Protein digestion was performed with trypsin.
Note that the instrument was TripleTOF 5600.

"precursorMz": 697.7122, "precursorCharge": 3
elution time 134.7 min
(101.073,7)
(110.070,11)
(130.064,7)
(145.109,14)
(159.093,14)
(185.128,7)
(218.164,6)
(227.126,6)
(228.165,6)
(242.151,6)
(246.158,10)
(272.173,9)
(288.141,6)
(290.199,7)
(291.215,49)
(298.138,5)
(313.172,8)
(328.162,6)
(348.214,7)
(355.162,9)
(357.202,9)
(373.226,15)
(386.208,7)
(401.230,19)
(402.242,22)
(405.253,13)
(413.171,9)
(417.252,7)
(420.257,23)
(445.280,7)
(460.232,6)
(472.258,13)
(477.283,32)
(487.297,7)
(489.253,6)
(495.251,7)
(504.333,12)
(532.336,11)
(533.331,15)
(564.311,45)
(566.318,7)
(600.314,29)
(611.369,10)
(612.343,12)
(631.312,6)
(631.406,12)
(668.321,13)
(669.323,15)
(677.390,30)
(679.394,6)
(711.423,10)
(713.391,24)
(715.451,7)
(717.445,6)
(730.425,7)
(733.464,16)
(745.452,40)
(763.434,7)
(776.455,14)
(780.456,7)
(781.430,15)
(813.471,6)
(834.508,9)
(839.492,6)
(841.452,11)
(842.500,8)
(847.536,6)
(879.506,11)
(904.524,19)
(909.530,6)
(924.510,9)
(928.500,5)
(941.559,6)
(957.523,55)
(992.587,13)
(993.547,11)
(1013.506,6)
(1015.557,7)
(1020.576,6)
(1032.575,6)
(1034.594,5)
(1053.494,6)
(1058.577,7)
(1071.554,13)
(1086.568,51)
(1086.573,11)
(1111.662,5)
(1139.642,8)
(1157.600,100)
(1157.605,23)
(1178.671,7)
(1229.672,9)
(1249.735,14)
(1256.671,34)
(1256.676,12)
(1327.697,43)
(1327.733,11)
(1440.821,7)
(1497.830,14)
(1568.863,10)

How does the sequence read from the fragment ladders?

In neutral form, the 3+ precursor at m/z 697.7122 has a mass of 2090.115 Da.

y fragments, read from the C-terminus, starting with one water and one proton (19.018):
y1 291.215: +272.197 = K(+144.10)
y2 420.257: +129.042 = E
y3 533.331: +113.074 = L/I
y5 733.464: +200.133 = a mass that would fit L/I + S, or T + V
y6 834.508: +101.044 = T
y7 1020.576: +186.068 = W
How far from the last y ion to MH+? 1070.55 = a gap of unknown composition

Series: b; read from: N-terminus; start: a proton (1.007):
b1 246.158: +245.151 = T with the terminal +144.10
b3 472.258: +226.100 = a mass that would fit E + P
b4 600.314: +128.056 = Q
b5 713.391: +113.077 = L/I
b6 841.452: +128.061 = Q
b8 1071.554: +230.102 = a mass that would fit E + T, or M + V

Sequence with mass gaps: [iTRAQ4plex]-T(226.100 Da)QLQ(230.102 Da)WT(200.133 Da)LEK[iTRAQ4plex]. L is written for L/I.

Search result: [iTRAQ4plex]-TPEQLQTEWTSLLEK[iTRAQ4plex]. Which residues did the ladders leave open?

PE weighs 226.095, for the gap of 226.100.
TE weighs 230.090, for the gap of 230.102.
SL weighs 200.116, for the gap of 200.133.
Total: 2090.114 Da calculated, 2090.115 Da from the precursor.

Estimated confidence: very strong, 99%
Assignments: 291.215 y1, 420.257 y2, 533.331 y3, 733.464 y5, 834.508 y6, 1020.576 y7, 246.158 b1, 472.258 b3, 600.314 b4, 713.391 b5, 841.452 b6, 1071.554 b8, 402.242 y2-H2O, 715.451 y5-H2O, 566.318 y8-H2O²⁺, 218.164 a1, 355.162 int PEQ, 159.093 imm. W, 145.109 whole tag
Another precursor seems to contribute: [iTRAQ4plex]-K[iTRAQ4plex]DVNPDEAVAIGAAIQGAVLSGEK[iTRAQ4plex], charge 4, m/z 696.89; its peaks: 477.283 y3, 532.336 b2, 564.311 y4, 631.406 b3, 842.500 b5, 904.524 y8, 957.523 b6, 1032.575 y9, 1086.568 b7, 1157.605 b8, 1256.676 b9, 1568.863 b13